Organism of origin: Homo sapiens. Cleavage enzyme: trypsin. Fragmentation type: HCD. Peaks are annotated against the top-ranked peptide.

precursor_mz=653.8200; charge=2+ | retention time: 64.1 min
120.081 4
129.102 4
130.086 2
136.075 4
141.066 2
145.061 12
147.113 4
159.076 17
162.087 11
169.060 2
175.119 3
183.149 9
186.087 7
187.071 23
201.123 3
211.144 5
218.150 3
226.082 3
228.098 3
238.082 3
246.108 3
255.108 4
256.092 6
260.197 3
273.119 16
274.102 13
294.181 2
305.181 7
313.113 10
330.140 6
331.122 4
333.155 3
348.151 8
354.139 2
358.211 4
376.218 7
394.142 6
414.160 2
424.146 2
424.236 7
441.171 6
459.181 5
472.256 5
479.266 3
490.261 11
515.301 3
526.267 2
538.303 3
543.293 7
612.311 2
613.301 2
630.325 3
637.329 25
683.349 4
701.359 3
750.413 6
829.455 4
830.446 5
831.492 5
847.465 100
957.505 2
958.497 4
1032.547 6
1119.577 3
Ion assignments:
- y1+ +K, 147.113
- y2+ +A, 218.150
- y3+ +S, 305.181
- y4+ +A, 376.218
- y5+ +N, 490.261
- y6+ +F, 637.329
- y7+ +I, 750.413
- y8+ +P, 847.465
- y8++, 424.236
- y10+ +GQ, 1032.547
- y11+ +S, 1119.577
- b2+ +DA, 187.071
- b3+ +S, 274.102
- b4+ +G, 331.122
- b5+ +Q, 459.181
- y1-H2O+, 129.102
- y1-NH3+, 130.086
- y2-NH3+, 201.123
- y4-H2O+, 358.211
- y5-H2O+, 472.256
- y8-H2O+, 829.455
- y8-NH3+, 830.446
- y9-H2O+, 957.505
- y9-NH3+, 958.497
- b2-H2O+, 169.060
- b3-H2O+, 256.092
- b4-H2O+, 313.113
- b5-H2O+, 441.171
- a2+, 159.076
- a3+, 246.108
- internal SG, 145.061
- internal PI-CO, 183.149
- internal GQ, 186.087
- internal PI, 211.144
- internal SGQ-H2O, 255.108
- internal SGQ, 273.119
- internal FNA, 333.155
- internal PIFNA, 543.293
- internal PIFNAS, 630.325
- F immonium, 120.081
Putative peptide: DASGQPIFNASAK selected as M+1 [90%]
Monoisotopic mass: 1304.6361 Da
Share of listed intensity explained: 81%
Backbone bonds with an ion: 11 of 12
Protein: NF-kappa-B-repressing factor (NKRF, O15226)
Taxon: Homo sapiens
Observed mass: 1305.625 Da (M+1 peak)